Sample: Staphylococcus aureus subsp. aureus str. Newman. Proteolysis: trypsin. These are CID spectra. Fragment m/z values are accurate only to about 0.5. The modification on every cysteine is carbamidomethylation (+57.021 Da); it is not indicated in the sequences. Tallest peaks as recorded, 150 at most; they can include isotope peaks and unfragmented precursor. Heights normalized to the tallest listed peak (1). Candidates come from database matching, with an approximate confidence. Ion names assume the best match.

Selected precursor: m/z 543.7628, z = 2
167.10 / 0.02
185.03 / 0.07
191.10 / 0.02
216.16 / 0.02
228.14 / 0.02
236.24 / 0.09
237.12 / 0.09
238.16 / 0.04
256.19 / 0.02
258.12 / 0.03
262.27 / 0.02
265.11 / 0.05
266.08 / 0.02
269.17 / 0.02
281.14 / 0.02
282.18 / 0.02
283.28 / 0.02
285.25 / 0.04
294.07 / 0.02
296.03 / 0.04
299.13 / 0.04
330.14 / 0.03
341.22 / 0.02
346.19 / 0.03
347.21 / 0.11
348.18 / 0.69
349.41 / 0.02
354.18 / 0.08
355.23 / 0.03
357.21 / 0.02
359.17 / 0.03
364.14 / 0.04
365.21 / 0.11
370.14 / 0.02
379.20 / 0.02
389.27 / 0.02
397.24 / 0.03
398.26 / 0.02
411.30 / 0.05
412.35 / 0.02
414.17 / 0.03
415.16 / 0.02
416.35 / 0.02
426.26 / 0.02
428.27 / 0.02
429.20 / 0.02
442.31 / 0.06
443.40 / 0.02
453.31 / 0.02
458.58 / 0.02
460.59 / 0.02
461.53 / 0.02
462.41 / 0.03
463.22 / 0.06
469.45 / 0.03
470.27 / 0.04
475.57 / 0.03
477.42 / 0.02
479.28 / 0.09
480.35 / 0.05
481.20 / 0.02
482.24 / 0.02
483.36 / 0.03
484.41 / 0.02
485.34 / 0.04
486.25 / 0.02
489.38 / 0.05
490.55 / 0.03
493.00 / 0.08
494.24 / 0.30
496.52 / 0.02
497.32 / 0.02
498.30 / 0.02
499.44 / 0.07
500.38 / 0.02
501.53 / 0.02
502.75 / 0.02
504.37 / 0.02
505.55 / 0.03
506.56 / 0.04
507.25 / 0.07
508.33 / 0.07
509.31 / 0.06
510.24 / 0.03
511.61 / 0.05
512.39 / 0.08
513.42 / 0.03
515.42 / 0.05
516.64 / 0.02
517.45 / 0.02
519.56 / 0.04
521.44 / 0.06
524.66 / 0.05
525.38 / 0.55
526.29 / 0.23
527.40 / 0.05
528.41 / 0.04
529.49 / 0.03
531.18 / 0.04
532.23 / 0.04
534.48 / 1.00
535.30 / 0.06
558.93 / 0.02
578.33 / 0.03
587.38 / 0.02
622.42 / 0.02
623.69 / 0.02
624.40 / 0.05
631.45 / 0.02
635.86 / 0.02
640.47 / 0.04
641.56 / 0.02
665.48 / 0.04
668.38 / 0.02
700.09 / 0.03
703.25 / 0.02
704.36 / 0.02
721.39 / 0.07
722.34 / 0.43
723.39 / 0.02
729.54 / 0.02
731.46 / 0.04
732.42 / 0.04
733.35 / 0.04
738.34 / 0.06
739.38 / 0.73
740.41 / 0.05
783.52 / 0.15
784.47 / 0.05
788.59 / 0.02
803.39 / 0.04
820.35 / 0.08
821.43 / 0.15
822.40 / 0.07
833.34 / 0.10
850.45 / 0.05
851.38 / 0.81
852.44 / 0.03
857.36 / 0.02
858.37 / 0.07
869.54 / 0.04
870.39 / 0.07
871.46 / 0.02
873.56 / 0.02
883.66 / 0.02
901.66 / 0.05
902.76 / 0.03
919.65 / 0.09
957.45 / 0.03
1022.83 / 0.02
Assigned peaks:
ion	m/z
b2	236.24
b3-H2O	347.21
y2	348.18
b3	365.21
y3	463.22
y8++	494.24
prec-H2O++	534.48
y4	578.33
b6	624.40
y6-H2O	704.36
b7-H2O	721.39
y6	722.34
y6 M+1	723.39
b7	739.38
b7 M+1	740.41
y7-H2O	833.34
y7	851.38
y7 M+1	852.44
ID: VK(+8)EGSDDYR(+10) (confident)
Molecular formula: C32[13C]12H69N7[15N]6O18 | Calculated monoisotopic mass: 1085.5108 Da | Precursor error: +0.2 ppm | Bond coverage: 6 of 8 | Protein: Aspartyl/glutamyl-tRNA(Asn/Gln) amidotransferase subunit B (gatB, A6QIC7) | Residues whose order the peaks leave open: G4-S5, Y8-R9